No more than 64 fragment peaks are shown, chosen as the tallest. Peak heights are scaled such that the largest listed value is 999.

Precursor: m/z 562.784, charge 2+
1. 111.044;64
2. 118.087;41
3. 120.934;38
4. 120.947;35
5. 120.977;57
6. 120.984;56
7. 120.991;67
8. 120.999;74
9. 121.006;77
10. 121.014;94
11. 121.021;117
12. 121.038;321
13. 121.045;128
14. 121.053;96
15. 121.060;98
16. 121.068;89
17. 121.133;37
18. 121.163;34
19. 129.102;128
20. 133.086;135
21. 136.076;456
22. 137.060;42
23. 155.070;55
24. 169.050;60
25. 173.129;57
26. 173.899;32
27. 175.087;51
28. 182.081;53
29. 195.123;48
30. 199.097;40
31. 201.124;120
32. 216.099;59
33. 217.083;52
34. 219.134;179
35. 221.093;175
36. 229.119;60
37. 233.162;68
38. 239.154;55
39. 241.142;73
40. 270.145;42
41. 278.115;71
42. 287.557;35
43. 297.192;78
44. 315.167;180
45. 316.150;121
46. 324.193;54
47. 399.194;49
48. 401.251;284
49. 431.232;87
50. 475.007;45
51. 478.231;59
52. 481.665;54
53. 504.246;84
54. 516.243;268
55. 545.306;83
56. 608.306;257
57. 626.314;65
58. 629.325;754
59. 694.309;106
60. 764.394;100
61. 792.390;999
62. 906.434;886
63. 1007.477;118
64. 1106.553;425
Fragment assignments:
m/z 118.087: y1
m/z 219.134: y2
m/z 516.243: b4
m/z 629.325: b5
m/z 315.167: b5^2+
m/z 792.390: b6
m/z 906.434: b7
m/z 1007.477: b8
m/z 504.246: b8^2+
m/z 201.124: y2-18
m/z 316.150: y3-17
m/z 478.231: y4-18
m/z 764.394: a6
m/z 216.099: NT internal
m/z 278.115: YN internal
m/z 136.076: Y immonium
Candidate peptides: {"RETEIYNTV": 0.75, "RETELYNTV": 0.25}
The sequence fits with Ile and with Leu.

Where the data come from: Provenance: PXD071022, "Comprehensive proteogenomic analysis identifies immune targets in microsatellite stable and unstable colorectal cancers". The biological source of the sample is Homo sapiens. Sample details: material: primary tumor tissue (large intestine); clinical group: mucinous adenocarcinoma; extract: HLA class I peptides (W6/32 immunoprecipitation). Digestion enzyme: none used. Run on Orbitrap Ascend.